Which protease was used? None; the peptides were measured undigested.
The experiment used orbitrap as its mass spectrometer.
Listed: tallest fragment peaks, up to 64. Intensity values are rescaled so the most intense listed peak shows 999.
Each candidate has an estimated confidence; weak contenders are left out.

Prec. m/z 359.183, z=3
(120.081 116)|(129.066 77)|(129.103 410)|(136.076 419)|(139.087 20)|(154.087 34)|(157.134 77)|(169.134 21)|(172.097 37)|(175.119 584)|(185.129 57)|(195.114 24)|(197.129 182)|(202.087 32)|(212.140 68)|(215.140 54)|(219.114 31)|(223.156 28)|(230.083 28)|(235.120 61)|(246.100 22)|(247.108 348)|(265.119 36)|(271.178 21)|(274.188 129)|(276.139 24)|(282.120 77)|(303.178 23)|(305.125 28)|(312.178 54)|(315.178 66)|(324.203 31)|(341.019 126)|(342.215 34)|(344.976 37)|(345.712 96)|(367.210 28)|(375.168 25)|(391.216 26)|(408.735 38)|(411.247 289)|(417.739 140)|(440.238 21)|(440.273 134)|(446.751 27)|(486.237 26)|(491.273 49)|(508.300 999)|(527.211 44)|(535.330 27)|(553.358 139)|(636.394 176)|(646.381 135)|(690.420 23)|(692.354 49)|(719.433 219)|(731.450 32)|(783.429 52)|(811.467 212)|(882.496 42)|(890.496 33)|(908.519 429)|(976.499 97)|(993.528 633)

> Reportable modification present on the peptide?
Yes, this peptide has oxidation on M3.

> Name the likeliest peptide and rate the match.
1. EYM(ox)KPHVR 0.99

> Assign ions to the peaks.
{"y1 +R": 175.12, "y2 +V": 274.19, "y3 +H": 411.25, "y4 +P": 508.30, "y5 +K": 636.39, "y6 +M(ox)": 783.43, "y4-NH3": 491.27, "y6-CH4SO": 719.43, "y7-CH4SO": 882.50, "a2": 265.12, "imm(Y)": 136.08}

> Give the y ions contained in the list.
y1, y2, y3, y4, y5 and y6.

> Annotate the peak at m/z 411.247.
m/z 411.247 = y3; the last 3 residues (HVR), charge 1+.

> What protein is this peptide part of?
Importin-8 (IPO8, O15397), residues 534 to 541.